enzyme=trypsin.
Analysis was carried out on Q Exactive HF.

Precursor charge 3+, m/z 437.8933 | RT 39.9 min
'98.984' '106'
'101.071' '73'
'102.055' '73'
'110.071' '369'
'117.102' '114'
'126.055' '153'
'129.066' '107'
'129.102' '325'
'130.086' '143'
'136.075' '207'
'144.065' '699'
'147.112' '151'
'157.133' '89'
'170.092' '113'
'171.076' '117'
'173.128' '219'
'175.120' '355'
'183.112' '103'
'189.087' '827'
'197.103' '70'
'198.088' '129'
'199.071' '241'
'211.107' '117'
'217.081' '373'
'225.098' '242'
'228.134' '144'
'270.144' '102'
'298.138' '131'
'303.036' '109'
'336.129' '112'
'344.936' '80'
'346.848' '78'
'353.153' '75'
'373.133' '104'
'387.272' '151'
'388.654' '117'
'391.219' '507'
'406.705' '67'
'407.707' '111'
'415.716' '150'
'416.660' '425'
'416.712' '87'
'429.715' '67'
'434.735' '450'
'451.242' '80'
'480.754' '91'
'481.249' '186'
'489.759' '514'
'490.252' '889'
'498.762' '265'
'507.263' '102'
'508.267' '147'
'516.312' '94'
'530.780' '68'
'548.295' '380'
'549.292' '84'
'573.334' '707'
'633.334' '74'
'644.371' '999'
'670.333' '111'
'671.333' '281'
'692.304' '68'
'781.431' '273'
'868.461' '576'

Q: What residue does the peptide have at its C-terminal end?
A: It is arginine (R).

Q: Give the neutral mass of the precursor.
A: Using (m/z − 1.00728) × 3, the mass is 1310.658 Da.

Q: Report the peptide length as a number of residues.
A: 12 residues.

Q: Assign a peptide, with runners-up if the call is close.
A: DTVQSHAGEVIR [very high, 99%]

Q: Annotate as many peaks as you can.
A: 101.07 is Q immonium; 102.06 is E immonium; 110.07 is H immonium; 129.07 is AG internal; 175.12 is y(1); 189.09 is a(2); 197.10 is SH-28 internal; 199.07 is b(2)-18; 217.08 is b(2); 225.10 is SH internal; 228.13 is VQ internal; 298.14 is b(3)-18; 353.15 is QSH internal; 387.27 is y(3); 391.22 is y(7)^2+; 434.74 is y(8)^2+; 489.76 is y(9)-18^2+; 490.25 is y(9)-17^2+; 498.76 is y(9)^2+; 516.31 is y(4); 548.30 is y(10)^2+; 573.33 is y(5); 644.37 is y(6); 781.43 is y(7); 868.46 is y(8)